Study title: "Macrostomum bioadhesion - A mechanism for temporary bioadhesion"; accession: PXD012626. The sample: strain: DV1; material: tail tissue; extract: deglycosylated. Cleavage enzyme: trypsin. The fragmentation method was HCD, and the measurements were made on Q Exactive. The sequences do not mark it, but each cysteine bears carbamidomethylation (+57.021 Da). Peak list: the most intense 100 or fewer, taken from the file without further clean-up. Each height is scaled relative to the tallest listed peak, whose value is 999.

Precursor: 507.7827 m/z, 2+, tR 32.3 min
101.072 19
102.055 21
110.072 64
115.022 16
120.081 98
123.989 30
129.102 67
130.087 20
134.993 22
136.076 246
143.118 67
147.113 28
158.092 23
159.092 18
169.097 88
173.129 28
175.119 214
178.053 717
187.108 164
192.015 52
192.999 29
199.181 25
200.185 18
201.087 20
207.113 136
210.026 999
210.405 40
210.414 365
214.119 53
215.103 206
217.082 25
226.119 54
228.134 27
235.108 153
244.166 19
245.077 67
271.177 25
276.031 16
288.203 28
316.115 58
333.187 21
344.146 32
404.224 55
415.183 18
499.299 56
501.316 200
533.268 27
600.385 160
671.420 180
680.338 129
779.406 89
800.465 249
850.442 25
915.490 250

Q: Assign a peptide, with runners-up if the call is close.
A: VDEAVNVLR, 0.99

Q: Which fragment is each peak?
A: 102.055 is immonium E, 158.092 is y1-NH3+, 175.119 is y1+, 187.108 is a2+, 215.103 is b2+, 271.177 is y2-NH3+, 288.203 is y2+, 316.115 is int. DEA, 344.146 is b3+, 415.183 is b4+, 501.316 is y4+, 600.385 is y5+, 671.420 is y6+, 800.465 is y7+, 915.490 is y8+

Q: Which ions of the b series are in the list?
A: b2, b3 and b4.

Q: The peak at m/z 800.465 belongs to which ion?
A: It is y7+ at m/z 800.465: the last 7 residues (EAVNVLR), charge 1+.

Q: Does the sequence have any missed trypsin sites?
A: No site was missed.